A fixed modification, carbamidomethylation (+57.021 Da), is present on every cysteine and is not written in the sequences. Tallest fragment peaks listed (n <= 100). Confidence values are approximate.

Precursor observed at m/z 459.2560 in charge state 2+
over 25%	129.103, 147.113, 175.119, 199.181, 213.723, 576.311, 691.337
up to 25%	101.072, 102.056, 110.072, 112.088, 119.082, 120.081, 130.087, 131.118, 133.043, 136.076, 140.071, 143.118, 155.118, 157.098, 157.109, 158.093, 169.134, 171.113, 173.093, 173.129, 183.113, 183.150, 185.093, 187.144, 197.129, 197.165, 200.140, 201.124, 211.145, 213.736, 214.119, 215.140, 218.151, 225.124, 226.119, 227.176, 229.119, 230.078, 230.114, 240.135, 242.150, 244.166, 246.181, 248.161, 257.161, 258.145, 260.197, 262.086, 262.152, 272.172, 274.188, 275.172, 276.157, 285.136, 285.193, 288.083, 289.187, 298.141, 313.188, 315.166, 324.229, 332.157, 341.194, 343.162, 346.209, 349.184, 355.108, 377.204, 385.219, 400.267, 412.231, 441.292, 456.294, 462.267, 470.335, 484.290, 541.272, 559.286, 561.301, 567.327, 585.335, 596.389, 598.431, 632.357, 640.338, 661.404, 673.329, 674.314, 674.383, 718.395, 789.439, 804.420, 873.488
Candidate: LIDNISSR - very strong, 99%
Matched intensity: 31%
Protein: Small ribosomal subunit protein mS27 (MRPS27, Q92552)
Protein's organism: Homo sapiens
Observed mass: 916.497 Da
Assigned peaks:
y1	175.119
y2	262.152
y3	349.184
y4	462.267
y5	576.311
y6	691.337
y7	804.420
b2	227.176
y1-H2O	157.109
y1-NH3	158.093
y3-NH3	332.157
y5-NH3	559.286
y6-H2O	673.329
y6-NH3	674.314
a2	199.181
int(NIS)	315.166
int(IDN)	343.162
immonium R-NH3	112.088

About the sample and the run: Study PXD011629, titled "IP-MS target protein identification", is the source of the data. Conditions of this sample: material: SDS-PAGE gel band of immunoprecipitate; treatment: immunoprecipitation with monoclonal antibody; extract: antibody pull-down, in-gel digest. Proteolysis: trypsin. MS/MS fragmentation: HCD.